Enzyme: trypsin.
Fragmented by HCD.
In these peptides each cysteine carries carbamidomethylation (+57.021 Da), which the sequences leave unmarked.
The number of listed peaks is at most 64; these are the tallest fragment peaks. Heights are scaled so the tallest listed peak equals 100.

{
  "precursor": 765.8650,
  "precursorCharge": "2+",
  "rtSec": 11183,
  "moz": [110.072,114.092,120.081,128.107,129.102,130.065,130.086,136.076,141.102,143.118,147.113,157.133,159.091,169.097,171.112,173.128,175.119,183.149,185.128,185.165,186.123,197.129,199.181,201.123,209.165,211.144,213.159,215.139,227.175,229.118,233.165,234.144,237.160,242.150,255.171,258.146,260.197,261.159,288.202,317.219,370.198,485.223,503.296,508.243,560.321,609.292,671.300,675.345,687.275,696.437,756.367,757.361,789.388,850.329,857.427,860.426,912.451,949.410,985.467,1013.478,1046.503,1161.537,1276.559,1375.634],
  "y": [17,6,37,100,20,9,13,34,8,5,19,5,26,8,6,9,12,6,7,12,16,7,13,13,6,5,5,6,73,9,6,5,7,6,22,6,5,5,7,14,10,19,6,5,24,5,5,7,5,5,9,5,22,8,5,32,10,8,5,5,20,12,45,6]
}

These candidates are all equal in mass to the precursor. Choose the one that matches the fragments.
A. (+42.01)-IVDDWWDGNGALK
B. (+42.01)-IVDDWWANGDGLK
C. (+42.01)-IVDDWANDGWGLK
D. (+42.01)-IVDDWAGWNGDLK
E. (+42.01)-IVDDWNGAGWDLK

Candidate C: (+42.01)-IVDDWANDGWGLK.

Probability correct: 99%
Peak identities:
| m/z | ion |
|---|---|
| 147.113 | y1 |
| 260.197 | y2 |
| 317.219 | y3 |
| 503.296 | y4 |
| 560.321 | y5 |
| 675.345 | y6 |
| 789.388 | y7 |
| 860.426 | y8 |
| 1046.503 | y9 |
| 1161.537 | y10 |
| 1276.559 | y11 |
| 1375.634 | y12 |
| 255.171 | b2 |
| 370.198 | b3 |
| 485.223 | b4 |
| 671.300 | b5 |
| 129.102 | y1-H2O |
| 130.086 | y1-NH3 |
| 237.160 | b2-H2O |
| 128.107 | a1 |
| 227.175 | a2 |
| 757.361 | p-NH3 2+ |
| 143.118 | int GL-CO |
| 171.112 | int GL |
| 159.091 | W immonium |